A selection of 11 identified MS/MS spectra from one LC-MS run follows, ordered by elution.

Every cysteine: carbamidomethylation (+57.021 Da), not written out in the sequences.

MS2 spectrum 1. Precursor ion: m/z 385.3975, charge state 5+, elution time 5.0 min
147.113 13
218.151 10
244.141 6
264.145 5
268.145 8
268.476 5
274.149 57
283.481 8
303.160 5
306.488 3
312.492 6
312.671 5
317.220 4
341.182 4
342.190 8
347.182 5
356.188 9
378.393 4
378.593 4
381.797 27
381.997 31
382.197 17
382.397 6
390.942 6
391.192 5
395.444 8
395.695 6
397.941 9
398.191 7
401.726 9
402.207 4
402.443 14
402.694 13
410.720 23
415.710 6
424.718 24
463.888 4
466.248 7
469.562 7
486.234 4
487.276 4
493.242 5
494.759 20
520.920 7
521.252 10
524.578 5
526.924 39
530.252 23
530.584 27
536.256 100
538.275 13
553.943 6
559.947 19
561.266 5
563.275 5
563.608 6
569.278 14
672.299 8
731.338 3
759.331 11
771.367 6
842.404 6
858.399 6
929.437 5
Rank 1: SRSRHSHSGEERAEVAK
Conf.: almost certain, 99%
Theoretical neutral mass: 1921.9467 Da
From protein: Cyclin-dependent kinase 13 (CDK13, Q14004)
Species: Homo sapiens
Measured neutral mass: 1921.951 Da
Order not shown by the fragments: S1-R2, S3-R4, E11-R12
Peak identities:
536.256,b14+++
381.997,p-NH3^5
381.797,p-H2O^5
424.718,b7++
494.759,y9++
382.197,p-NH3^5 isotope
569.278,b15+++
538.275,y10++
147.113,y1
218.151,y2
356.188,b6++
401.726,y7++
283.481,b7+++
466.248,y8++
469.562,b12+++
244.141,b2
312.492,b8+++
415.710,b7-H2O++
382.397,p-NH3^5 2nd isotope
347.182,b6-H2O++
493.242,b13+++
561.266,b10++
312.671,b5++
486.234,int EERA
487.276,b4
317.220,y3

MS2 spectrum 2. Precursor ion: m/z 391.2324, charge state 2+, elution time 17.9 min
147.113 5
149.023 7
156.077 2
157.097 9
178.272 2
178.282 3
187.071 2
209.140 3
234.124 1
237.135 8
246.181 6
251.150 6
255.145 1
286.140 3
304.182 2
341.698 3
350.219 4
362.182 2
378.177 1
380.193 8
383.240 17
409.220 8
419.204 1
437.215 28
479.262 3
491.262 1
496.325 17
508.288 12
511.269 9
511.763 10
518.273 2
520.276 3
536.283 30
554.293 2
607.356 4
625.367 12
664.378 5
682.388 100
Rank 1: VGEIHVK
Conf.: almost certain, 99%
Theoretical neutral mass: 780.4494 Da
Measured neutral mass: 780.450 Da
Order not shown by the fragments: none
Peak identities:
682.388,y6
536.283,b5
437.215,int GEIH
383.240,y3
496.325,y4
625.367,y5
508.288,a5
157.097,b2
237.135,int HV
380.193,int EIH
251.150,int IH
246.181,y2
147.113,y1
664.378,y6-H2O
350.219,int IHV
607.356,y5-H2O
286.140,b3
341.698,y6++
479.262,int EIHV
209.140,int HV-CO
304.182,y5-H2O++
362.182,int EIH-H2O
187.071,int GE
518.273,b5-H2O

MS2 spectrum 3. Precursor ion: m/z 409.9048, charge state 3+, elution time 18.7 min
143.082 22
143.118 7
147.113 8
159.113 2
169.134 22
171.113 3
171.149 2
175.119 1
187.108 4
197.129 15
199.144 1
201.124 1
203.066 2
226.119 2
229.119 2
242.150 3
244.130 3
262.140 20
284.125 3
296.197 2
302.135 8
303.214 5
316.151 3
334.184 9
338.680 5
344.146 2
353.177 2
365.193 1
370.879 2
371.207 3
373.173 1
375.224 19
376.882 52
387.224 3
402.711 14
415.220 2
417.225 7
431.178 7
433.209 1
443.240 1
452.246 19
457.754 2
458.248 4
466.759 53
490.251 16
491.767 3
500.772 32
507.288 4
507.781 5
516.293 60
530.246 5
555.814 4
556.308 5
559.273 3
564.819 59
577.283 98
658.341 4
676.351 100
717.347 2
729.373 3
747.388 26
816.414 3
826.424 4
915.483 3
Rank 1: VPVVVCRDRK
Conf.: almost certain, 99%
Theoretical neutral mass: 1226.6918 Da
From protein: Terminal uridylyltransferase 4 (TUT4, Q5TAX3)
Species: Homo sapiens
Measured neutral mass: 1226.693 Da
Order not shown by the fragments: V5-D8
Peak identities:
516.293,y8++
564.819,y9++
466.759,y7++
376.882,y9+++
169.134,a2
197.129,b2
147.113,y1
417.225,y6++
303.214,y2
556.308,y9-NH3++
507.781,y8-NH3++
458.248,y7-NH3++
507.288,y8-H2O++
555.814,y9-H2O++
816.414,y6-NH3
915.483,y7-NH3
457.754,y7-H2O++
296.197,b3
717.347,y5-NH3
Probable second peptide in the scan: AAVSDLDK/2 at m/z 409.72, with b2 143.082, b3 242.150, y2 262.140, y3 375.224, y4 490.251, y5 577.283, y6 676.351, y7 747.388

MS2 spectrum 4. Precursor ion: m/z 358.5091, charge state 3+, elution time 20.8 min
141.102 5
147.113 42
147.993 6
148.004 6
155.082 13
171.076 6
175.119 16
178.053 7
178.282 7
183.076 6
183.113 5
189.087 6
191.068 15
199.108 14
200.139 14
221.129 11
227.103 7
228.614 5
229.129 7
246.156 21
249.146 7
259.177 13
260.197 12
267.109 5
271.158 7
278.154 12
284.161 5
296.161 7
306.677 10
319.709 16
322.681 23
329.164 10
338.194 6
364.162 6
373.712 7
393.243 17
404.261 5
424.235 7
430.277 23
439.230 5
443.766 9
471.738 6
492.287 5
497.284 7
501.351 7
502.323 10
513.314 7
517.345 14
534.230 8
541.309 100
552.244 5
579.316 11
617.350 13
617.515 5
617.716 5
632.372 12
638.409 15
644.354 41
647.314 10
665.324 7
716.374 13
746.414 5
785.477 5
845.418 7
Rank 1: MPEHSTLMK
Conf.: highly likely, 90%
Theoretical neutral mass: 1072.5045 Da
Measured neutral mass: 1072.505 Da
Order not shown by the fragments: T6-L7
Peak identities:
147.113,y1
716.374,y6
278.154,y2
579.316,y5
845.418,y7
471.738,y8++
492.287,y4
Probable second peptide in the scan: NITNDIRTK/3 at m/z 358.87, with y3 404.261, y4 517.345, y5 632.372, y6 746.414

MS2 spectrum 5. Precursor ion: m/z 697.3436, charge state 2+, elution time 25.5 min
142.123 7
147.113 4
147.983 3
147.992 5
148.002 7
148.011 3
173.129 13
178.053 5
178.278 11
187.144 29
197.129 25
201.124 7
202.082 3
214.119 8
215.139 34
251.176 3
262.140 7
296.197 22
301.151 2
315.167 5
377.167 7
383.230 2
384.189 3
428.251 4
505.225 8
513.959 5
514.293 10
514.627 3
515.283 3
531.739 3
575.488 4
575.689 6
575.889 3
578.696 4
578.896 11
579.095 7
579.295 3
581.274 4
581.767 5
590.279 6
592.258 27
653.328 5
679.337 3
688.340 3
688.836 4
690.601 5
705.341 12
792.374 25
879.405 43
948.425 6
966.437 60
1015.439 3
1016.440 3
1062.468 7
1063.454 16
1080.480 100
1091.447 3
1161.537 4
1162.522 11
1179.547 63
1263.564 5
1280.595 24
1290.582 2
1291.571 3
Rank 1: ITVNSSSLSQDDK
Conf.: almost certain, 99%
Theoretical neutral mass: 1392.6733 Da
From protein: Centrosomal protein of 162 kDa (CEP162, Q5TB80)
Species: Homo sapiens
Measured neutral mass: 1392.673 Da
Order not shown by the fragments: none
Peak identities:
1080.480,y10
1179.547,y11
966.437,y9
879.405,y8
215.139,b2
187.144,a2
592.258,y5
792.374,y7
197.129,b2-H2O
1280.595,y12
296.197,b3-H2O
1063.454,y10-NH3
173.129,int TV-CO
705.341,y6
1162.522,y11-NH3
214.119,int VN
505.225,y4
262.140,y2
201.124,int TV
377.167,y3
1062.468,y10-H2O
948.425,y9-H2O
590.279,y11++
315.167,int TVN
581.767,y11-NH3++
1263.564,y12-NH3
428.251,b4
581.274,y11-H2O++
688.836,p-NH3++
1161.537,y11-H2O
147.113,y1
531.739,y10-H2O++
688.340,p-H2O++
515.283,b5
202.082,int NS
301.151,int VNS

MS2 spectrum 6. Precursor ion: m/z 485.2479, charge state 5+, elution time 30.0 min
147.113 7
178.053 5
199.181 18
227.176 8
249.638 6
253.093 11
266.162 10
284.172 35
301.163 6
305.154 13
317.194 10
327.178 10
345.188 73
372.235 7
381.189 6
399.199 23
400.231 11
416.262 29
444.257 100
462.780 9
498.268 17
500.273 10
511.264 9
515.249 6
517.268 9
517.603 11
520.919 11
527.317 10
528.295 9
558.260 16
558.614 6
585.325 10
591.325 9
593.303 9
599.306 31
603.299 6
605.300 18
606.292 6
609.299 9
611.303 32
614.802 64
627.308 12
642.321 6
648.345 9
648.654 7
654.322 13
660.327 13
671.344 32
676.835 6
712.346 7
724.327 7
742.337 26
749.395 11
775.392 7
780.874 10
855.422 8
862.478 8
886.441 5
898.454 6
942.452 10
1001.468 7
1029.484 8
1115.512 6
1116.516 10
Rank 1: RSTVFGTLHVAHSSSLDEVDHK
Conf.: almost certain, 99%
Theoretical neutral mass: 2421.2037 Da
Measured neutral mass: 2421.203 Da
Order not shown by the fragments: R1-T3, V10-A11
Peak identities:
444.257,b4
345.188,b3
284.172,y2
611.303,y17+++
599.306,b17+++
416.262,a4
742.337,y6
399.199,y3
498.268,y4
305.154,y5-H2O++
660.327,y18+++
627.308,y5
749.395,b7
520.919,y14+++
253.093,int DH
266.162,y2-H2O
942.452,y8
317.194,a3
500.273,b9++
780.874,y14++
585.325,b11++
1116.516,y10
327.178,b3-H2O
648.345,b6
609.299,y5-H2O
591.325,b5
855.422,y7
1029.484,y9
862.478,b8
147.113,y1
775.392,b15-H2O++
724.327,y6-H2O
712.346,y13++
642.321,b18+++
515.249,y9++
558.614,y15+++
381.189,y3-H2O
898.454,b17++
249.638,y4++

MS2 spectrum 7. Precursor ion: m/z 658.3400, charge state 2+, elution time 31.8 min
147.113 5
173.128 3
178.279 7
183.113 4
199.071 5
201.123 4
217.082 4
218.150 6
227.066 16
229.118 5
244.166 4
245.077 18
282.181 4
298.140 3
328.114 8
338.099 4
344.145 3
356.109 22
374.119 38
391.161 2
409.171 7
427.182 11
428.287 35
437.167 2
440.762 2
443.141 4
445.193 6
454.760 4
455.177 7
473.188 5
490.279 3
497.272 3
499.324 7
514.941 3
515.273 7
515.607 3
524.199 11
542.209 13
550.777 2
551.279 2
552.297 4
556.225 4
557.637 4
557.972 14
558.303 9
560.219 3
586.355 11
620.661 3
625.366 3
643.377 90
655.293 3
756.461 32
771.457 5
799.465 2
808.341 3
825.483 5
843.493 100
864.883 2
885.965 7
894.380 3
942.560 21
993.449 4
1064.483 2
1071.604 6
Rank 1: EDEVSIGSAPLAK
Conf.: almost certain, 99%
Theoretical neutral mass: 1314.6667 Da
From protein: Intermembrane lipid transfer protein VPS13B (VPS13B, Q7Z7G8)
Species: Homo sapiens
Measured neutral mass: 1314.665 Da
Order not shown by the fragments: E1-D2, P10-L11
Peak identities:
843.493,y9
643.377,y7
374.119,b3
428.287,y4
756.461,y8
356.109,b3-H2O
942.560,y10
245.077,b2
227.066,b2-H2O
542.209,b5-H2O
586.355,y6
455.177,b4-H2O
499.324,y5
445.193,a4
1071.604,y11
218.150,y2
147.113,y1
473.188,b4
229.118,int EV
825.483,y9-H2O
201.123,y2-NH3
217.082,a2
282.181,int APL
344.145,int DEV
560.219,b5
625.366,y7-H2O
655.293,b6-H2O

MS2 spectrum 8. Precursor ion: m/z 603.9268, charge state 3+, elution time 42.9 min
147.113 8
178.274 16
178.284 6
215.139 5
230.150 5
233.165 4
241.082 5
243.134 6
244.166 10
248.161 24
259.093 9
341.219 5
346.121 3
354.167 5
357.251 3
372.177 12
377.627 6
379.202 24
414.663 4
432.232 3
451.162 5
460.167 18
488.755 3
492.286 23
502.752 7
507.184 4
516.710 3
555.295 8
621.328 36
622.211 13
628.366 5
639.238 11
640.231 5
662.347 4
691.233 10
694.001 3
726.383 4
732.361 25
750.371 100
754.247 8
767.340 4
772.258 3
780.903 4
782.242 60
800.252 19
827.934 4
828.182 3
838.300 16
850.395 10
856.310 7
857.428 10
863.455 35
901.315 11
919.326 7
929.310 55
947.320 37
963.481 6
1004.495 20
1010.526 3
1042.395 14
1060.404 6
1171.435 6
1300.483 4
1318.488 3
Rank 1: EEEHDCFLEEIMTK
Conf.: almost certain, 99%
Theoretical neutral mass: 1808.7597 Da
From protein: Inosine-5'-monophosphate dehydrogenase 2 (IMPDH2, P12268)
Species: Homo sapiens
Measured neutral mass: 1808.759 Da
Order not shown by the fragments: E3-C6
Peak identities:
750.371,y6
782.242,b6-H2O
929.310,b7-H2O
947.320,b7
621.328,y5
863.455,y7
732.361,y6-H2O
248.161,y2
379.202,y3
492.286,y4
800.252,b6
1042.395,b8-H2O
622.211,b5-H2O
372.177,int LEE
259.093,b2
147.113,y1
919.326,a7
1060.404,b8
1171.435,b9-H2O
243.134,int LE
241.082,b2-H2O
215.139,int LE-CO
354.167,int LEE-H2O
230.150,y2-H2O
1300.483,b10-H2O
507.184,b4-H2O
767.340,y12-H2O++
432.232,y7++
772.258,a6
1010.526,y8
1318.488,b10

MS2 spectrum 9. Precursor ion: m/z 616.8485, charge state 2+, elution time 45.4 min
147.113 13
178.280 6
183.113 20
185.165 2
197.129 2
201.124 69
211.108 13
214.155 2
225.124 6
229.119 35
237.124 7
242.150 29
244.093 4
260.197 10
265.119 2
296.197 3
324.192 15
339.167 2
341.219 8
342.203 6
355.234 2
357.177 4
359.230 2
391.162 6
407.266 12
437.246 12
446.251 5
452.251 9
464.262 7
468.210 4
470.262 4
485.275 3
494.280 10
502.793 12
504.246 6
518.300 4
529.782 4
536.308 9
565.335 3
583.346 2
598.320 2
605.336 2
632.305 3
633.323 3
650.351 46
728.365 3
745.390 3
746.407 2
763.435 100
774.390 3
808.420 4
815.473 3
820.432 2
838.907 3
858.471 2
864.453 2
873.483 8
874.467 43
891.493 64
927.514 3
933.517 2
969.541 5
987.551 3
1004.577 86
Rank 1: EVLQLNEFLK
Conf.: almost certain, 99%
Theoretical neutral mass: 1231.6812 Da
Measured neutral mass: 1231.682 Da
Order not shown by the fragments: E1-V2
Peak identities:
763.435,y6
1004.577,y8
201.124,a2
891.493,y7
650.351,y5
874.467,y7-NH3
229.119,b2
242.150,int LQ
324.192,b3-H2O
211.108,b2-H2O
147.113,y1
437.246,y7-H2O++
407.266,y3
502.793,y8++
260.197,y2
494.280,y8-NH3++
452.251,b4-H2O
536.308,y4
341.219,int VLQ
873.483,y7-H2O
391.162,int NEF
504.246,int LNEF
342.203,b3
446.251,y7++
808.420,b7-H2O
357.177,int LNE
470.262,b4
244.093,int NE
518.300,y4-H2O
987.551,y8-NH3
565.335,b5-H2O
633.323,y5-NH3
214.155,int LQ-CO
746.407,y6-NH3
355.234,int LQL
583.346,b5
339.167,int LNE-H2O

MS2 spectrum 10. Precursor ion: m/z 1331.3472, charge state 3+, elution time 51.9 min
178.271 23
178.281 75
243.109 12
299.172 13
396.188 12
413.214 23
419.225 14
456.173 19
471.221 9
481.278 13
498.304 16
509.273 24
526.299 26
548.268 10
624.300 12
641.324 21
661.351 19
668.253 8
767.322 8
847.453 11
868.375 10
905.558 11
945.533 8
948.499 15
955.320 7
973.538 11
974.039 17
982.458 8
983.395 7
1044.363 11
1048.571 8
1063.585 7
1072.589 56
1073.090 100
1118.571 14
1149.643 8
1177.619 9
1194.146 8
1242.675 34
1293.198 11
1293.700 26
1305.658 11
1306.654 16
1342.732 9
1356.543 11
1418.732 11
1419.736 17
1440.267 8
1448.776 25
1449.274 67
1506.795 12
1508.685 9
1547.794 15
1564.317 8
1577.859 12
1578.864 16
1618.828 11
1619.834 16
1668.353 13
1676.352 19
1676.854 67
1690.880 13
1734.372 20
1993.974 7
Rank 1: GLQNIDPENDPDVTPGSVPTGPTINTTIQDVNRYLLK
Conf.: highly likely, 90%
Theoretical neutral mass: 3991.0175 Da
Measured neutral mass: 3991.020 Da
Order not shown by the fragments: G1-Q3, P7-D10, P11-D12, G16-V18, P19-T20, G21-I24, N25-D30, V31-K37
Peak identities:
1073.090,y19++ isotope
1676.854,y31++ isotope
1449.274,y27++ isotope
1072.589,y19++
1242.675,y23++
1293.700,y24++ isotope
526.299,b5
1448.776,y27++
509.273,b5-NH3
413.214,b4
641.324,b6
1676.352,y31++
456.173,int DPEN
974.039,y17++ isotope
1578.864,y13 isotope
498.304,a5
299.172,b3
1577.859,y13
396.188,b4-NH3
624.300,b6-NH3
905.558,y7
973.538,y17++
1293.198,y24++
1618.828,y30-H2O++
1508.685,b14
471.221,int QNID
1342.732,y25++
1440.267,y27-NH3++
668.253,int PENDPD
1194.146,y22++
1063.585,y19-H2O++

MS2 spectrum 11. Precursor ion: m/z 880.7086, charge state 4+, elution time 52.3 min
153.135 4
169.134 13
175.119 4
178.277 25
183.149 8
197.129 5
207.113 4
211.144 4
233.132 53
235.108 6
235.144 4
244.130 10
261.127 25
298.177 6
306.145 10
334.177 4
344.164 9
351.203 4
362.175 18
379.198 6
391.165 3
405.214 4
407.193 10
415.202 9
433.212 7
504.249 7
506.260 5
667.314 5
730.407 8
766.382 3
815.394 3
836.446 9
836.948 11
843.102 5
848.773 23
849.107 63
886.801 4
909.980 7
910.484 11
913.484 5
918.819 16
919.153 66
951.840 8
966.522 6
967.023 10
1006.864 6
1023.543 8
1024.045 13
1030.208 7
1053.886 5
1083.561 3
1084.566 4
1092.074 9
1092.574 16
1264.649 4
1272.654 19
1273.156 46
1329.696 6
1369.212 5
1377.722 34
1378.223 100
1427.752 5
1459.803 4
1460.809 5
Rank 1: M(+15.99)ITAAYVPLPTYHNLFPDSMTATQLLVPSRR
Conf.: highly likely, 90%
Theoretical neutral mass: 3518.8054 Da
Measured neutral mass: 3518.805 Da
Order not shown by the fragments: M1-I2, P8-L9, P10-Y12, P17-D18, S19-R30
Peak identities:
1378.223,y24++ isotope
849.107,y22+++ isotope
233.132,a2
1273.156,y22++ isotope
1377.722,y24++
261.127,b2
848.773,y22+++
1272.654,y22++
362.175,b3
1092.574,y19++ isotope
918.819,y24+++
1024.045,y18++ isotope
836.948,y15++ isotope
910.484,y16++ isotope
407.193,int TAAY
306.145,int AAY
244.130,int TAA
967.023,y17++ isotope
415.202,b4-H2O
836.446,y15++
344.164,b3-H2O
1092.074,y19++
951.840,y25+++
1023.543,y18++
730.407,y13++
504.249,b5
909.980,y16++
433.212,b4
966.522,y17++
298.177,b3-CH4SO
667.314,b6
1369.212,y24-NH3++
197.129,b2-CH4SO
1460.809,y13 isotope
1459.803,y13
175.119,y1
405.214,a4
334.177,a3
391.165,int SMTA
766.382,b7
1083.561,y19-NH3++

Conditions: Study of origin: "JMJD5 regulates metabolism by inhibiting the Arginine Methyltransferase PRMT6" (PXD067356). The study's record names Homo sapiens and Mus musculus. Sample conditions: genotype: JMJD5 wild type. Enzymatic digestion was performed using trypsin. Run on Orbitrap Fusion Lumos, fragmented with HCD.